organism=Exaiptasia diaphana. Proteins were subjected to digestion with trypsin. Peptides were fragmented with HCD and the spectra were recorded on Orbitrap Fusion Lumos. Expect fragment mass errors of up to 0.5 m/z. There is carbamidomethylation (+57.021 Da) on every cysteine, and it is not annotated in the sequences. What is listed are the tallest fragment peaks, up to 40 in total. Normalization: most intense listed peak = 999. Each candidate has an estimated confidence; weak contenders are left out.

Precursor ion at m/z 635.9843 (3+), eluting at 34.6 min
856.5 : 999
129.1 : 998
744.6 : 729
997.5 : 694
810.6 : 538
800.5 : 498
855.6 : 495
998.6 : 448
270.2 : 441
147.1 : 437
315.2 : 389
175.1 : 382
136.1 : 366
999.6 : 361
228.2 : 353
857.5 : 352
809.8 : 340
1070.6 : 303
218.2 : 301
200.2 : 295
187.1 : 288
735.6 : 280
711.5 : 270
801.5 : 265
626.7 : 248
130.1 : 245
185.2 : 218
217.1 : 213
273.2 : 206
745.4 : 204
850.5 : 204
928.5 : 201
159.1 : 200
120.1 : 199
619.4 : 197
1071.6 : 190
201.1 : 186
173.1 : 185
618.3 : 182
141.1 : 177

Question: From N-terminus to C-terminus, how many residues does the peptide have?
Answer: 18 amino acid residues.

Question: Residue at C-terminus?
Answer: K (lysine).

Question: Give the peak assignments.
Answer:
129.1: y1-H2O
147.1: y1
175.1: b2
200.2: y2-H2O
218.2: y2
270.2: b3-H2O
618.3: b6-H2O
735.6: y14-H2O(2+)
744.6: y14(2+)
800.5: y7
801.5: y7 13C
809.8: y15(2+)
928.5: y8
1070.6: y10
1071.6: y10 13C

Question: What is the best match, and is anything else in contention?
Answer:
#1 SSLMGCSIAAKPNEIEAK, 0.99

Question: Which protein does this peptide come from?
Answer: Uncharacterized protein (A0A913X0D8), residues 203 to 220 (shared; other genes: 1).

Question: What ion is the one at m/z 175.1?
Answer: The annotation at m/z 175.1 is b2, which stands for the first 2 residues (SS), charge 1+.